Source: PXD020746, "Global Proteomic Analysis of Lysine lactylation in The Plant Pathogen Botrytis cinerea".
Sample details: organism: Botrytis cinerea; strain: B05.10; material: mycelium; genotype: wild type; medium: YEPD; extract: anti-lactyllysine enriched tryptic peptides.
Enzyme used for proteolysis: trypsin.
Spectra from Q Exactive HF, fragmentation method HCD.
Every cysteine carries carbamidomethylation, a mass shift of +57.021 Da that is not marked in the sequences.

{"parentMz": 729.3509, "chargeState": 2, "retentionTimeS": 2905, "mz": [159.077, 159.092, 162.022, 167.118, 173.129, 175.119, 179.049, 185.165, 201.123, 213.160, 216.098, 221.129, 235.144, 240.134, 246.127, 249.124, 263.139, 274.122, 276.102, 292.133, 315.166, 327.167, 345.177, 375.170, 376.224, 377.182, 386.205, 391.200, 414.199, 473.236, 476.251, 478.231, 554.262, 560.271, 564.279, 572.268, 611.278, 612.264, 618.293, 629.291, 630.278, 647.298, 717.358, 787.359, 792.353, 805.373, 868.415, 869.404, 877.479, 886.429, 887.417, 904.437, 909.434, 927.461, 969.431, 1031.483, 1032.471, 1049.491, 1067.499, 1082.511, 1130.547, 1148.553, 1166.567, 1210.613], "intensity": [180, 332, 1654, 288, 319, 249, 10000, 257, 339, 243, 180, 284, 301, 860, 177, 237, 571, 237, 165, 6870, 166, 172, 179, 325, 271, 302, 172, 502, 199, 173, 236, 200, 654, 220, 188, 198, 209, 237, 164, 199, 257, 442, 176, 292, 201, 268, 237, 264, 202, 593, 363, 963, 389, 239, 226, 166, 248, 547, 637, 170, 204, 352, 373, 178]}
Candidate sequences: {"GTVSSSATNVYVLC": 0.99}
Error: +0.3 ppm
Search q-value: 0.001
Order not shown by the fragments: G1-T2, V3-S4, S5-A7, T8-N9
Explained peaks: 159.077 = b2, 173.129 = internal-TV-CO, 179.049 = y1, 185.165 = internal-VL-CO, 201.123 = internal-TV, 213.160 = internal-VL, 216.098 = internal-TN, 235.144 = internal-VY-CO, 240.134 = b3-H2O, 263.139 = internal-VY, 274.122 = y2-H2O, 292.133 = y2, 315.166 = internal-TNV, 327.167 = b4-H2O, 345.177 = b4, 376.224 = internal-YVL, 377.182 = internal-NVY, 386.205 = internal-ATNV, 391.200 = y3, 414.199 = b5-H2O, 476.251 = internal-NVYV, 478.231 = internal-TNVY, 554.262 = y4, 572.268 = b7-H2O, 787.359 = b9-H2O, 805.373 = b9, 868.415 = y7, 886.429 = b10-H2O, 887.417 = b10-NH3, 904.437 = b10, 1049.491 = b11-H2O, 1067.499 = b11, 1148.553 = b12-H2O, 1166.567 = b12